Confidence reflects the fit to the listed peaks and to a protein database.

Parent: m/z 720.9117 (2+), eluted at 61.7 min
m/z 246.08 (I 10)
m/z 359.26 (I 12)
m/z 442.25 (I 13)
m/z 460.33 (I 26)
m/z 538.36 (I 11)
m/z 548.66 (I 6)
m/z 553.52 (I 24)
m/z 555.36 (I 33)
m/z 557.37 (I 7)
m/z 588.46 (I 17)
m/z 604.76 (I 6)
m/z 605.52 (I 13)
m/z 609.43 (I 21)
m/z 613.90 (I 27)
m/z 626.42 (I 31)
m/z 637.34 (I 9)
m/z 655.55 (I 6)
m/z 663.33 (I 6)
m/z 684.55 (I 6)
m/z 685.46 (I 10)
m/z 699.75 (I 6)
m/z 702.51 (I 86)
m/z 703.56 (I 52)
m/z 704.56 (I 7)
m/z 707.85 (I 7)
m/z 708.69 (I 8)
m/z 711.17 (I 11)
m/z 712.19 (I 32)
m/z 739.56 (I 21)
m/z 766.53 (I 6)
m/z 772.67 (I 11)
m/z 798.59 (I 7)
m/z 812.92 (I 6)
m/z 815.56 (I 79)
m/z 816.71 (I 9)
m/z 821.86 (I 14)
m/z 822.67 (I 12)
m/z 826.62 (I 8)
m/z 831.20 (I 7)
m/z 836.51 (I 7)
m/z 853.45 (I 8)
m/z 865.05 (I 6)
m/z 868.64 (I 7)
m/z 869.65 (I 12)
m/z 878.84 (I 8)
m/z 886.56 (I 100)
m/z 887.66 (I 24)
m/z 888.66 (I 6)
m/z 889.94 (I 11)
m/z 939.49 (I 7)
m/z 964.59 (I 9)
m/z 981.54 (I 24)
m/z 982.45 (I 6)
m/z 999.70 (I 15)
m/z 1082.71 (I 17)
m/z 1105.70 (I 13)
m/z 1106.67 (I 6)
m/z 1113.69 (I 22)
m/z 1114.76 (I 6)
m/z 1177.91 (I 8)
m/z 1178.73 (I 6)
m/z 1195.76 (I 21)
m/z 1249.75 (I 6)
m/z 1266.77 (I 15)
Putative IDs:
1. DVINLALNQTLAR 99%
Mods: none
Chemical formula: C62H109N19O20
Explained intensity: 76%
Residues whose order the peaks leave open: D1-V2
Peak assignments: 246.08 is y2, 359.26 is y3, 442.25 is b4, 460.33 is y4, 538.36 is b5-NH3, 555.36 is b5, 557.37 is y10^2+, 588.46 is y5, 609.43 is b6-NH3, 613.90 is y11^2+, 626.42 is b6, 684.55 is y6-H2O, 685.46 is y6-NH3, 702.51 is y6, 703.56 is y6 isotope, 712.19 is p-H2O^2+, 739.56 is b7, 798.59 is y7-NH3, 815.56 is y7, 816.71 is y7 isotope, 836.51 is b8-NH3, 853.45 is b8, 868.64 is y8-H2O, 886.56 is y8, 887.66 is y8 isotope, 964.59 is b9-NH3, 981.54 is b9, 982.45 is b9 isotope, 999.70 is y9, 1082.71 is b10, 1113.69 is y10, 1114.76 is y10 isotope, 1195.76 is b11, 1249.75 is b12-NH3, 1266.77 is b12

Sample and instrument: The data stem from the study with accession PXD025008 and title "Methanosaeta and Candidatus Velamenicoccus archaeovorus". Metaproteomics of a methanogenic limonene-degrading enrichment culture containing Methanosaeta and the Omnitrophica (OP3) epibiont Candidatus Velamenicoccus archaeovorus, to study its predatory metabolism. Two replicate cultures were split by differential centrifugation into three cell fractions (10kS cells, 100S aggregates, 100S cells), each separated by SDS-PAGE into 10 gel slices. Proteins were cut into peptides with trypsin. Acquisition: CID on LTQ Orbitrap Velos. MS2 resolution: low (0.5 m/z tolerance).